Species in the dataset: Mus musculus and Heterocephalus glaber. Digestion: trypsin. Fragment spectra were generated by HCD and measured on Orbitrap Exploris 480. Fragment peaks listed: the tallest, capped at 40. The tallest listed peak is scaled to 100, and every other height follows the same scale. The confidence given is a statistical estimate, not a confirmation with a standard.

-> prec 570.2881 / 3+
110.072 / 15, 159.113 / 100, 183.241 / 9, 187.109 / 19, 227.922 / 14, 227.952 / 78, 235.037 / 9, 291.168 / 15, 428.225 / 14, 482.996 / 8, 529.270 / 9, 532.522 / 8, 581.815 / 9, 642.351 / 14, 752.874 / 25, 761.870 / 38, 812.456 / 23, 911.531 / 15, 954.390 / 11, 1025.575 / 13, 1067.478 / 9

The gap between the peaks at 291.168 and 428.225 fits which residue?
The observed gap, 137.057, agrees with the residue mass of histidine (H), 137.059.

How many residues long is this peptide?
It has 16 residues.

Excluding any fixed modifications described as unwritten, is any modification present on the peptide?
Yes, this peptide carries carbamidomethylation on C5.

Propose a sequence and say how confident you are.
1. SVEAC(cam)HNVGLLTHSGK: 0.99

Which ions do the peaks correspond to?
ion	m/z
y3 +SGK	291.168
y4 +H	428.225
y5 +T	529.270
y6 +L	642.351
y8 +GL	812.456
y9 +V	911.531
y10 +N	1025.575
y11++ +H	581.815
y14++ +EAC(cam)	761.870
b2 +SV	187.109
b10	1067.478
y14-H2O++	752.874
a2	159.113
H immonium	110.072

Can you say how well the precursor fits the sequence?
The deviation from the calculated m/z of 570.2860 is +3.6 ppm.

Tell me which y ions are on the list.
y3, y4, y5, y6, y8, y9, y10, y11 and y14.